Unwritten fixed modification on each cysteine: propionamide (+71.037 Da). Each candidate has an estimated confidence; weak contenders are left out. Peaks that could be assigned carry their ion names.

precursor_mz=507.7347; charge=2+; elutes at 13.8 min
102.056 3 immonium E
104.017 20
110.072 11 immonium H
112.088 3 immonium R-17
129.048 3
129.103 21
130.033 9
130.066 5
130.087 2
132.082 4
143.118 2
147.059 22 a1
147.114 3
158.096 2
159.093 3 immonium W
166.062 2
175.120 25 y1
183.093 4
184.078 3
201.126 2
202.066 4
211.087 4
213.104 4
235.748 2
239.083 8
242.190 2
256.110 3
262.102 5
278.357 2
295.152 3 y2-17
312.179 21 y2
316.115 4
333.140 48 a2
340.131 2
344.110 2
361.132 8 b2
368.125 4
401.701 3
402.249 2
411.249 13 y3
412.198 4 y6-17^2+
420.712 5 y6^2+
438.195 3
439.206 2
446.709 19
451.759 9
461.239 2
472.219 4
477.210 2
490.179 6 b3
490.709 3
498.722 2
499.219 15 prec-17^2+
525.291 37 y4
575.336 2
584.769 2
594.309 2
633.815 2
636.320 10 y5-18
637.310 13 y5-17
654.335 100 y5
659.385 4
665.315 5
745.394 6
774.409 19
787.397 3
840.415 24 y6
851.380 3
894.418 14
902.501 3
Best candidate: CWENVHR, 99%
Chemical formula: C43H63N15O12S; Monoisotopic mass: 1013.4501 Da; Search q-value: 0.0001; Neutral mass: 1013.455 Da; Residues the ladder does not order: none

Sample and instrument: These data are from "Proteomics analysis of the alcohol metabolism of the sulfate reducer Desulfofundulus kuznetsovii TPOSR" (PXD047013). The sample analysed here came from Desulfofundulus sp. TPOSR. Conditions of this sample: strain: TPOSR (DSM 110707); genome: GCF_011393055.1; material: cells; treatment: lactate (20 mM) as electron donor; time: mid-exponential phase. Enzyme used for proteolysis: trypsin. Spectra were acquired by HCD fragmentation; the instrument was Orbitrap Exploris 480.